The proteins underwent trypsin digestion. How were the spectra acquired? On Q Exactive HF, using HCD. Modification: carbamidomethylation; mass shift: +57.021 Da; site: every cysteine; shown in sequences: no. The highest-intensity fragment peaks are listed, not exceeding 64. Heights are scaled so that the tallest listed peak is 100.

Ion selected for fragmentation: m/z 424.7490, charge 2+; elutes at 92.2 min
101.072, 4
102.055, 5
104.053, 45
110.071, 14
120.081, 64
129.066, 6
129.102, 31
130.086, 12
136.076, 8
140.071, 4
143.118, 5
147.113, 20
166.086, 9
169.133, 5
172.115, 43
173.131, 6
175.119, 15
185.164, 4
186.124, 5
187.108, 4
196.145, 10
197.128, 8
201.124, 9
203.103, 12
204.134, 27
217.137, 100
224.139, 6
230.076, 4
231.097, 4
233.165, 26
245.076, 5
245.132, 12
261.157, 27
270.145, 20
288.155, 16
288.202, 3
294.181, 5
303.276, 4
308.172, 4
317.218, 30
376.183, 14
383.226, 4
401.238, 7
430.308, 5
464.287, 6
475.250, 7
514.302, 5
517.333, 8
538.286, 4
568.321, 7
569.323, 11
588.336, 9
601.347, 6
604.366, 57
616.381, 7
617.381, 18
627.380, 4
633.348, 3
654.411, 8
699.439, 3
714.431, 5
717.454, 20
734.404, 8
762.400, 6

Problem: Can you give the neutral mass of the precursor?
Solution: That works out to 847.483 Da: (m/z − 1.00728) × 2.

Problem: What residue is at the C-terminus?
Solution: K = lysine.

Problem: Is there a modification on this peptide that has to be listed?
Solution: None.

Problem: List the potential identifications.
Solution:
* MLSSILGK | 99%

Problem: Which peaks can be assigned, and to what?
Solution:
ion	m/z
y(1)	147.113
y(2)	204.134
y(3)	317.218
y(5)	517.333
y(6)	604.366
y(7)	717.454
b(2)	245.132
y(1)-H2O	129.102
y(1)-NH3	130.086
y(2)-H2O	186.124
y(2)-NH3	187.108
y(7)-H2O	699.439
a(2)	217.137
internal-LSS-H2O	270.145
internal-LSS	288.155
internal-LSSI	401.238
imm. M	104.053

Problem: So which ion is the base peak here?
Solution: At m/z 217.137 the ion is a(2), which denotes the first 2 residues (ML), charge 1+, minus CO.

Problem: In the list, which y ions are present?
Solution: y1, y2, y3, y5, y6 and y7.

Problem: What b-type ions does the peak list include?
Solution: b2.

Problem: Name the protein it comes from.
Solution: SHC-transforming protein 3 (SHC3, Q92529), residues 208 to 215.